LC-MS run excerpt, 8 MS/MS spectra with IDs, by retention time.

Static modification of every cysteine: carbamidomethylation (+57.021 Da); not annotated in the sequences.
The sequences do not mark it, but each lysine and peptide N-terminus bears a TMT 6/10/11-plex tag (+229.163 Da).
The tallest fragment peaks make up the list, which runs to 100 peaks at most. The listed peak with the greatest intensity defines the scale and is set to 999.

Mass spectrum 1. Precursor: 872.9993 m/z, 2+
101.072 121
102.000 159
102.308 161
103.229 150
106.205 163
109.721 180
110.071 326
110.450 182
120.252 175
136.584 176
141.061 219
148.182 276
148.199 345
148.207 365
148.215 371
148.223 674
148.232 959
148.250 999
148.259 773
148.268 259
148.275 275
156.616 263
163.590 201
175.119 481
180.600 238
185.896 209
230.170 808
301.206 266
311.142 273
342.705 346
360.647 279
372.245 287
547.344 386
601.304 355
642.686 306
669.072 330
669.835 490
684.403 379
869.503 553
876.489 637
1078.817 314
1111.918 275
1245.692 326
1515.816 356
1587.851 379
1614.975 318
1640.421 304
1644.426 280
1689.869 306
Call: AAQGALQPSLYQIR [high]
Theoretical neutral mass: 1743.9835 Da
Neutral mass: 1743.984 Da
Fragment ions: {"175.12": "y1", "876.49": "y7", "1245.69": "y11", "301.21": "b1", "372.25": "b2", "869.50": "b7", "101.07": "Imm-Q", "230.17": "whole tag"}

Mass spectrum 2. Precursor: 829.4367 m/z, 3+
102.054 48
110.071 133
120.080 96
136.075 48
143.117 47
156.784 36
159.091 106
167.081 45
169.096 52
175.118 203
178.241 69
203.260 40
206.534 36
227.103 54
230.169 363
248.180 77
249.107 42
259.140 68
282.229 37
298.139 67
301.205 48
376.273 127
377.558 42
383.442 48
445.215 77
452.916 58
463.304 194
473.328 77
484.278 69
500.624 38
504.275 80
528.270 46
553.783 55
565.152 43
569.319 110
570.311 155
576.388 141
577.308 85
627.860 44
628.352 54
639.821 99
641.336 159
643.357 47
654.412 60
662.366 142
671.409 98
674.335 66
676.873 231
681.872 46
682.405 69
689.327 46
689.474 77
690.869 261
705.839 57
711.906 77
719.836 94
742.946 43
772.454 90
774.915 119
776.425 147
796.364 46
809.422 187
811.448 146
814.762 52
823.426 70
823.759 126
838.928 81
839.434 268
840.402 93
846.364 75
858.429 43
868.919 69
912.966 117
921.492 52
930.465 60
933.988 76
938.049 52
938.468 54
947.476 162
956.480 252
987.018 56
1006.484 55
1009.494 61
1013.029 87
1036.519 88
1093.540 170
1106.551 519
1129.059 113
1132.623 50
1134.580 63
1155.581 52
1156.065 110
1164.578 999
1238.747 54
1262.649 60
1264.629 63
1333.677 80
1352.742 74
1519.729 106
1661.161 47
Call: AGGPGLERGEAGVPAEFSIWTR [very high]
Theoretical neutral mass: 2485.2917 Da
Neutral mass: 2485.288 Da
Fragment ions: {"175.12": "y1", "662.37": "y5", "809.42": "y6", "938.47": "y7", "1009.49": "y8", "1106.55": "y9", "553.78": "y9^2", "1262.65": "y11", "1333.68": "y12", "1519.73": "y14", "1036.52": "y19^2", "1093.54": "y21^2", "301.21": "b1", "569.32": "b5", "682.41": "b6", "811.45": "b7", "484.28": "b8^2", "577.31": "b10^2", "641.34": "b12^2", "690.87": "b13^2", "774.92": "b15^2", "839.43": "b16^2", "912.97": "b17^2", "956.48": "b18^2", "1013.03": "b19^2", "259.14": "y2-17", "445.22": "y3-17", "504.28": "b9-17^2", "1264.63": "b12-17", "681.87": "b13-18^2", "947.48": "b18-18^2", "654.41": "a6", "823.43": "precursor-18^3", "823.76": "precursor-17^3", "169.10": "internal PA", "298.14": "internal PAE", "102.05": "Imm-E", "120.08": "Imm-F", "159.09": "Imm-W", "230.17": "whole tag"}

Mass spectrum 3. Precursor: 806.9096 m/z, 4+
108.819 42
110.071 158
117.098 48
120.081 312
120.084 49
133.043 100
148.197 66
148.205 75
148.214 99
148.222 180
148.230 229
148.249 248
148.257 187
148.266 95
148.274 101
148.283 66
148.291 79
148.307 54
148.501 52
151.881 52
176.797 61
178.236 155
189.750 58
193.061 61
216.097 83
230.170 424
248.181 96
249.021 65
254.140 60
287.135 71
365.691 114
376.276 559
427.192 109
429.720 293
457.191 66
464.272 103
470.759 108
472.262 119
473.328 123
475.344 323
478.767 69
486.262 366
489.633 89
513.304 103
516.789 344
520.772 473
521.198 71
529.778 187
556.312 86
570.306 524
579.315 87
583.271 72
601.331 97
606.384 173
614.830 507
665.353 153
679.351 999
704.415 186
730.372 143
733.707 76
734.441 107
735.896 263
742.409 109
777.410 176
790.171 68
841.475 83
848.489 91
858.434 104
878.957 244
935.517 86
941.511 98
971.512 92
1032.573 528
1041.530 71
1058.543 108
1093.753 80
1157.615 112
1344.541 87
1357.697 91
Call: AYHEQLSVAEITNACFEPSNQMVK [very high]
Theoretical neutral mass: 3223.6048 Da
Neutral mass: 3223.609 Da
Fragment ions: {"376.28": "y1", "475.34": "y2", "606.38": "y3", "734.44": "y4", "848.49": "y5", "935.52": "y6", "1032.57": "y7", "516.79": "y7^2", "464.27": "b2", "601.33": "b3", "730.37": "b4", "365.69": "b4^2", "858.43": "b5", "429.72": "b5^2", "971.51": "b6", "486.26": "b6^2", "1058.54": "b7", "529.78": "b7^2", "1157.62": "b8", "579.32": "b8^2", "614.83": "b9^2", "1357.70": "b10", "679.35": "b10^2", "735.90": "b11^2", "878.96": "b14^2", "1041.53": "b7-17", "520.77": "b7-18^2", "570.31": "b8-18^2", "777.41": "b12-18^2", "216.10": "internal TN", "287.14": "internal TNA", "427.19": "internal PSNQ", "110.07": "Imm-H", "120.08": "Imm-F", "133.04": "Imm-C(cam)", "230.17": "whole tag"}

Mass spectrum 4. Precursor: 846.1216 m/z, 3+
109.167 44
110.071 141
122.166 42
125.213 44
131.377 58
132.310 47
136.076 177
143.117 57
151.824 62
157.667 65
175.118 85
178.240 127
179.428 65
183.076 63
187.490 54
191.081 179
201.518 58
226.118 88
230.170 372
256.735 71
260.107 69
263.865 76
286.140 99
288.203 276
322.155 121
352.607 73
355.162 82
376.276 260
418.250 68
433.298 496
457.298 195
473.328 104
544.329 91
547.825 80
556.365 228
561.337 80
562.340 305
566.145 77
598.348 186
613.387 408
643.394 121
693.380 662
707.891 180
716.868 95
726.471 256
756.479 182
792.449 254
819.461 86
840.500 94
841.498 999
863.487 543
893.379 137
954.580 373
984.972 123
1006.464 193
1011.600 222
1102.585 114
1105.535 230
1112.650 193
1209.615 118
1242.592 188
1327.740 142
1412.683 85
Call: GAVVGIDLGTTNSCVAVMEGK [very high]
Theoretical neutral mass: 2535.3442 Da
Neutral mass: 2535.343 Da
Fragment ions: {"376.28": "y1", "433.30": "y2", "562.34": "y3", "693.38": "y4", "792.45": "y5", "863.49": "y6", "1209.62": "y9", "457.30": "b3", "556.37": "b4", "613.39": "b5", "726.47": "b6", "841.50": "b7", "954.58": "b8", "1011.60": "b9", "1112.65": "b10", "1327.74": "b12", "544.33": "y3-18", "260.11": "internal CV", "286.14": "internal GID", "230.17": "whole tag"}

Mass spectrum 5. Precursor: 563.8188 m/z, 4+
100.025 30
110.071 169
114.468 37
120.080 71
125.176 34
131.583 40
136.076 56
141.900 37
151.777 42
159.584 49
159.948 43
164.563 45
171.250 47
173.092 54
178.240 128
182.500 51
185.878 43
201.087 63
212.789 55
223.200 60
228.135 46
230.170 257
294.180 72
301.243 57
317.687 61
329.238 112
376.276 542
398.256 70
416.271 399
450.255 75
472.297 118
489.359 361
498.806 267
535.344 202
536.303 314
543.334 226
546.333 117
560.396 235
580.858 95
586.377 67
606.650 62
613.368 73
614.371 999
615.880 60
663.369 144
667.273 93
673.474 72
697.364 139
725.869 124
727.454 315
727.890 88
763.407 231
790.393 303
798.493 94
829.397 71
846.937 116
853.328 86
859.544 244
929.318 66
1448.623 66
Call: LEAAIAEAEEHGELALK [very high]
Theoretical neutral mass: 2251.2466 Da
Neutral mass: 2251.246 Da
Fragment ions: {"376.28": "y1", "489.36": "y2", "560.40": "y3", "859.54": "y6", "498.81": "y7^2", "663.37": "y10^2", "727.89": "y11^2", "763.41": "y12^2", "472.30": "b2", "543.33": "b3", "614.37": "b4", "727.45": "b5", "798.49": "b6", "697.36": "b11^2", "725.87": "b12^2", "790.39": "b13^2", "846.94": "b14^2", "586.38": "a4", "173.09": "internal EA-28", "201.09": "internal EA", "110.07": "Imm-H", "230.17": "whole tag"}

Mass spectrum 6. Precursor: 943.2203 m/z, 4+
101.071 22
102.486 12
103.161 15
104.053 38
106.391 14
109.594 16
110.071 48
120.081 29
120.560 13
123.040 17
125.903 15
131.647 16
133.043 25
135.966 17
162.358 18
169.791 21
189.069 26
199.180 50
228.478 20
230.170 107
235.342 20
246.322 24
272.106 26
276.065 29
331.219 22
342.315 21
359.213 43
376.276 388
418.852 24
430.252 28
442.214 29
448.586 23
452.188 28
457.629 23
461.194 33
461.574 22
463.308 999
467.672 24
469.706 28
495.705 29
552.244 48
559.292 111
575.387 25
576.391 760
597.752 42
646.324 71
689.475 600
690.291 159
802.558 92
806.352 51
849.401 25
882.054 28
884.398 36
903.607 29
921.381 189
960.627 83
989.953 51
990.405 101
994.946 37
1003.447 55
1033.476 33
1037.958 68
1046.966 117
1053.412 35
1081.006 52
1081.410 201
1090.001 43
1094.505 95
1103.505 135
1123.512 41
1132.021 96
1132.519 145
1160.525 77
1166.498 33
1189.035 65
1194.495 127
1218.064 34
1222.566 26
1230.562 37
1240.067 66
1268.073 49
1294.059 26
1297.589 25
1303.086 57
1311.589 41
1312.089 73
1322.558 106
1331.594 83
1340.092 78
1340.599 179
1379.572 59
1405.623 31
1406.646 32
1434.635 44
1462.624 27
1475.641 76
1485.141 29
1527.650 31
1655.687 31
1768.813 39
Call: EAESCDCLQGFQLTHSLGGGTGSGMGTLLISK [very high]
Theoretical neutral mass: 3768.8527 Da
Neutral mass: 3768.852 Da
Fragment ions: {"376.28": "y1", "463.31": "y2", "576.39": "y3", "689.48": "y4", "802.56": "y5", "903.61": "y6", "960.63": "y7", "359.21": "b1", "430.25": "b2", "559.29": "b3", "646.32": "b4", "806.35": "b5", "921.38": "b6", "1081.41": "b7", "1194.50": "b8", "1322.56": "b9", "1379.57": "b10", "1003.45": "b15^2", "1046.97": "b16^2", "1103.51": "b17^2", "1132.02": "b18^2", "1160.53": "b19^2", "1189.04": "b20^2", "1268.07": "b22^2", "1311.59": "b23^2", "1340.09": "b24^2", "1405.62": "b25^2", "1037.96": "b16-18^2", "1094.51": "b17-18^2", "1123.51": "b18-17^2", "1230.56": "b21-18^2", "1303.09": "b23-17^2", "1331.59": "b24-17^2", "1475.64": "b27-18^2", "331.22": "a1", "1053.41": "a7", "1166.50": "a8", "189.07": "internal GM", "276.07": "internal CD", "101.07": "Imm-Q", "104.05": "Imm-M", "110.07": "Imm-H", "120.08": "Imm-F", "133.04": "Imm-C(cam)", "230.17": "whole tag", "1132.52": "b18^2 iso1", "1312.09": "b23^2 iso1", "1340.60": "b24^2 iso1"}

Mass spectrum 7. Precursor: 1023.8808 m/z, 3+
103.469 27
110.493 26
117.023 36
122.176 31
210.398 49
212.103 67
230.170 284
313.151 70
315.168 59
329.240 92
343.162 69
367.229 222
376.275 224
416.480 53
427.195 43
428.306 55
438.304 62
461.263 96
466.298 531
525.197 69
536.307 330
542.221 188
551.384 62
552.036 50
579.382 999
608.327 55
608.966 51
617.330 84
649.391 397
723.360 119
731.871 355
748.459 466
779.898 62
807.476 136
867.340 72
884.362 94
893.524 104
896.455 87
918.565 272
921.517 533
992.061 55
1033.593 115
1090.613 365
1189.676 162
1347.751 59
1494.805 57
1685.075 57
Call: HVIPMNPNTNDLFSAVGDGIVLCK [very high]
Theoretical neutral mass: 3068.6193 Da
Neutral mass: 3068.621 Da
Fragment ions: {"376.28": "y1", "536.31": "y2", "649.39": "y3", "748.46": "y4", "918.57": "y6", "1033.59": "y7", "1090.61": "y8", "1189.68": "y9", "1347.75": "y11", "367.23": "b1", "466.30": "b2", "579.38": "b3", "807.48": "b5", "921.52": "b6", "461.26": "b6^2", "617.33": "b9^2", "731.87": "b11^2", "608.33": "b9-18^2", "723.36": "b11-17^2", "779.90": "b12-17^2", "896.46": "b14-18^2", "438.30": "a2", "551.38": "a3", "893.52": "a6", "212.10": "internal NP", "313.15": "internal PNT", "315.17": "internal SAVG", "343.16": "internal NDL", "427.20": "internal NPNT", "542.22": "internal PNTND", "230.17": "whole tag"}

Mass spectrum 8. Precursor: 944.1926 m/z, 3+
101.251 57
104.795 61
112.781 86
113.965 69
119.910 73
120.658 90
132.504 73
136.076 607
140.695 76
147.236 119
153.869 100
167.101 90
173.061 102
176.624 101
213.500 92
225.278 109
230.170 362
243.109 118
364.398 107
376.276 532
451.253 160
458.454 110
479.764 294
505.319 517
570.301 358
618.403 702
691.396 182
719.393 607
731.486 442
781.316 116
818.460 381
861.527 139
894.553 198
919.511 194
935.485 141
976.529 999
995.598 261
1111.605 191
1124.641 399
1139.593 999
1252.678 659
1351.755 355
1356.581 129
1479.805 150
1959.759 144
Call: INFDVTGYIVGANIETYLLEK [very high]
Theoretical neutral mass: 2829.5570 Da
Neutral mass: 2829.556 Da
Fragment ions: {"376.28": "y1", "505.32": "y2", "618.40": "y3", "731.49": "y4", "894.55": "y5", "995.60": "y6", "1124.64": "y7", "719.39": "b4", "818.46": "b5", "919.51": "b6", "976.53": "b7", "1139.59": "b8", "1252.68": "b9", "1351.76": "b10", "1479.81": "b12", "691.40": "a4", "1111.61": "a8", "243.11": "internal GAN", "136.08": "Imm-Y", "230.17": "whole tag"}

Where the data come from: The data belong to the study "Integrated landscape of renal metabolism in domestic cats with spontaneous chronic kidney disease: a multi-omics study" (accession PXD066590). The sample material stems from Felis catus. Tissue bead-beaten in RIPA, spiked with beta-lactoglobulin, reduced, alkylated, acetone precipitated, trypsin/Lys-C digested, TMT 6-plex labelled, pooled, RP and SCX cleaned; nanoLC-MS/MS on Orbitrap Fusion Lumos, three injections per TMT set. Experimental condition: material: kidney medulla. Protein cleavage by trypsin. Note that the instrument was Orbitrap Fusion Lumos.